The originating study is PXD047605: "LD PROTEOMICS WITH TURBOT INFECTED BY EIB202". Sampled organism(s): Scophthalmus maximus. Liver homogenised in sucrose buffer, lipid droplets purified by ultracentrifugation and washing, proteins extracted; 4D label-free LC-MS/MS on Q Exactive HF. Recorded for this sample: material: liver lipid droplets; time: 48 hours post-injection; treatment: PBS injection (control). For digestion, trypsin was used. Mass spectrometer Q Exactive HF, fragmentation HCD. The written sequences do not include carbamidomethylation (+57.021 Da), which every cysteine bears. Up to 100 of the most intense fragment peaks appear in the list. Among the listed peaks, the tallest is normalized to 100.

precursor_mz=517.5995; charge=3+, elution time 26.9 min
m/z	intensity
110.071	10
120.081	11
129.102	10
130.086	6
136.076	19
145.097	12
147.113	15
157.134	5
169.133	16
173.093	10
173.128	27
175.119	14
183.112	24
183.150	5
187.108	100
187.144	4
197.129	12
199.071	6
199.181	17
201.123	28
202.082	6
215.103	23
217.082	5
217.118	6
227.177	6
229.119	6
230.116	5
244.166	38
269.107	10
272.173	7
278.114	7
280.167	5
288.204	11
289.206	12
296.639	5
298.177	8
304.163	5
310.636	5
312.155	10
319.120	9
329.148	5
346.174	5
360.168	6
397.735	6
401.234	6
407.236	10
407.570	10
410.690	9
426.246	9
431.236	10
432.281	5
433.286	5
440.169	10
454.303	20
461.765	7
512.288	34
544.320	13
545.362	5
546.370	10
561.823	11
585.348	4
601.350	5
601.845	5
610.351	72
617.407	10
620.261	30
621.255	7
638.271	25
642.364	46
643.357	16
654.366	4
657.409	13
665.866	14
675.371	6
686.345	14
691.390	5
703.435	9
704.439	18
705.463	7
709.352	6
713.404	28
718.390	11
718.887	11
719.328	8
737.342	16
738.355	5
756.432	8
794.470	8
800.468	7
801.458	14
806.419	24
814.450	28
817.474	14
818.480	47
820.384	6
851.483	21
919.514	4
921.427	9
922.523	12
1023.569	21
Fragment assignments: 147.113 [y1] | 244.166 [y2] | 454.303 [y4] | 585.348 [y5] | 642.364 [y6] | 713.404 [y7] | 814.450 [y8] | 269.107 [b2] | 440.169 [b5] | 638.271 [b7] | 737.342 [b8] | 129.102 [y1-H2O] | 130.086 [y1-NH3] | 620.261 [b7-H2O] | 310.636 [b7-H2O++] | 719.328 [b8-H2O] | 360.168 [b8-H2O++] | 820.384 [b9-H2O] | 410.690 [b9-H2O++] | 280.167 [PTV-H2O internal] | 298.177 [PTV internal] | 110.071 [imm. H]
Call: MHGGGPTVTAGMPLPK
Reliability: 0.99
PTMs: none
Elemental formula: C67H111N19O19S2
Calculated monoisotopic mass: 1549.7745 Da
Precursor mass error: +1.4 ppm
Bonds covered: 10 of 15
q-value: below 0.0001
Likely also present: DVNSAIATIK, charge 2, m/z 516.29; its peaks: 215.103 [b2] | 329.148 [b3] | 432.281 [y4] | 703.435 [y7] | 817.474 [y8]